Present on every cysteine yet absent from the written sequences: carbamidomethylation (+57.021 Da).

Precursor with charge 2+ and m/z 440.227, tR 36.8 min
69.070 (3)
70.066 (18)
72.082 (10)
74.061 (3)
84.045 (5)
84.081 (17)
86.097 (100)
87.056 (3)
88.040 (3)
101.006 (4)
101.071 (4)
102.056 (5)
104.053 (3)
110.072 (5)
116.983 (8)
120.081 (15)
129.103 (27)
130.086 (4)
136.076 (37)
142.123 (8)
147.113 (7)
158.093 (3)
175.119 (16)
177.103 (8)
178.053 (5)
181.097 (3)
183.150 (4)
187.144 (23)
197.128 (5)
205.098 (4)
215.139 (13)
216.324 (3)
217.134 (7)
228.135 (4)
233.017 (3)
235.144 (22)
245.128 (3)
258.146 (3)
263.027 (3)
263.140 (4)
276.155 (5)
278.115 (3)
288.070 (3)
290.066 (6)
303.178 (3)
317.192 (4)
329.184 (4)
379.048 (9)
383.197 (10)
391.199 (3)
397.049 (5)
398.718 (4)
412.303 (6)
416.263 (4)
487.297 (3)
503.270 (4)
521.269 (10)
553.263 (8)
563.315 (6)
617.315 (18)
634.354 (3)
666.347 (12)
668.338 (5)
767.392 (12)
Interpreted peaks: 175.12 = y1, 317.19 = y3, 503.27 = y4, 617.32 = y5, 263.14 = b2, 158.09 = y1-NH3, 245.13 = b2-H2O, 235.14 = a2, 72.08 = imm. V, 87.06 = imm. N, 136.08 = imm. Y
First choice: YVNWAAR
Confidence: firm
Modified residues: none | Calculated mass: 878.4399 Da | Cleavages seen: 4 of 6 | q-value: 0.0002 | From protein: HECT domain-containing protein (Esi_0112_0034, D8LCZ5) | Residues: 4894-4900 | Species: Ectocarpus siliculosus | Observed mass: 878.439 Da | Residues whose order the peaks leave open: Y1-V2

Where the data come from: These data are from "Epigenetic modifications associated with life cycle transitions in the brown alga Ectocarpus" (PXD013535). The biological material was derived from Ectocarpus siliculosus. The sample: strain: Ec32; material: histones from isolated nuclei; extract: acid-extracted histones, SDS-PAGE gel band, protease digest. The protein sample was treated with trypsin for digestion. Precursors were fragmented using HCD; instrument: Q Exactive HF-X.